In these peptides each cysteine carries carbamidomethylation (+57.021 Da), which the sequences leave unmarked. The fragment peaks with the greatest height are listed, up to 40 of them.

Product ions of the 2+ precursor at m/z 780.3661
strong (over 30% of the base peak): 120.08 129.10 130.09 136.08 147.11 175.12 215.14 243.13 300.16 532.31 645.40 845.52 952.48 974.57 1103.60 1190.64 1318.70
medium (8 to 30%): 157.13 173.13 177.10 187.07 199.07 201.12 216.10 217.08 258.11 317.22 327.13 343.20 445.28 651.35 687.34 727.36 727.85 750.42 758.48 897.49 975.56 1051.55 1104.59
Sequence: NSNEAM(ox)FVIEAYR
Match probability: 0.90
Molecular formula: C67H102N18O23S
Precursor error: +5.8 ppm
Share of listed intensity explained: 16%
Bonds covered: 4 of 12
Precursor neutral mass: 1558.718 Da
Residues whose order the peaks leave open: N1-M6, I9-Y12
Assignments: 120.08 [F immonium], 136.08 [Y immonium], 175.12 [y1], 897.49 [y7], 651.35 [y5], 1051.55 [y9-CH4SO], 750.42 [y6]

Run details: Organism of origin: Arabidopsis thaliana. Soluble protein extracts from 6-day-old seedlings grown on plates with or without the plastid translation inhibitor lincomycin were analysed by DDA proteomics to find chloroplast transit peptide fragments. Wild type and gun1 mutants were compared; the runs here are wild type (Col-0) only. Experimental condition: strain: Col-0; genotype: wild type; material: seedlings (cotyledons); treatment: lincomycin; time: 6 days after sowing; extract: soluble protein fraction. Proteins were subjected to digestion with trypsin. Analysis was carried out on Q Exactive.